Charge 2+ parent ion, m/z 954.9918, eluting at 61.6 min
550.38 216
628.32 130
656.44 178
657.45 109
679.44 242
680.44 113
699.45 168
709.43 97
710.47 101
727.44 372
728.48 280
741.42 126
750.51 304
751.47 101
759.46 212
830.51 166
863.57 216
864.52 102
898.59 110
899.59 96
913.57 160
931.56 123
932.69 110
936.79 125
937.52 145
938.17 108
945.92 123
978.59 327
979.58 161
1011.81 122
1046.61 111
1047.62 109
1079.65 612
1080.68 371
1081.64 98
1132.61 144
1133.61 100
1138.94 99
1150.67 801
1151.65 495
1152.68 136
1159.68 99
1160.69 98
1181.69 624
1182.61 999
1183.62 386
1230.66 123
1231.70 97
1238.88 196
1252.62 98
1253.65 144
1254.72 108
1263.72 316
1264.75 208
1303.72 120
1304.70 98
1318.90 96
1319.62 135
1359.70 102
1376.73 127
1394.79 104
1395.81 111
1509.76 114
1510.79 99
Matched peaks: 550.38 y4+, 628.32 b7-H2O+, 679.44 y5+, 680.44 y5+ isotope, 741.42 b8-H2O+, 750.51 y6+, 751.47 y6+ isotope, 759.46 b8+, 830.51 b9+, 863.57 y7+, 864.52 y7+ isotope, 913.57 b10-H2O+, 931.56 b10+, 945.92 parent-H2O++, 978.59 y8+, 979.58 y8+ isotope, 1046.61 b11+, 1079.65 y9+, 1080.68 y9+ isotope, 1132.61 y10-H2O+, 1150.67 y10+, 1151.65 y10+ isotope, 1159.68 b12+, 1230.66 b13+, 1231.70 b13+ isotope, 1263.72 y11+, 1264.75 y11+ isotope, 1359.70 b14+, 1394.79 y12+, 1395.81 y12+ isotope, 1509.76 y13+, 1510.79 y13+ isotope
Sequence: AGLSADMLATDLAEYLVR
Est. probability: 0.99
Modifications: none
Chemical formula: C83H137N21O28S
Theoretical neutral mass: 1907.9663 Da
Intensity explained: 53%
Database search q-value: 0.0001

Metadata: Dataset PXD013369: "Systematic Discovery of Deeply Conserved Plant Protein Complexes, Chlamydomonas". Sample species: Chlamydomonas reinhardtii. Recorded for this sample: run type: fraction series; material: whole cells; fraction: 50. Digestion: trypsin. Which fragmentation method? CID. Fragment m/z values are accurate only to about 0.5.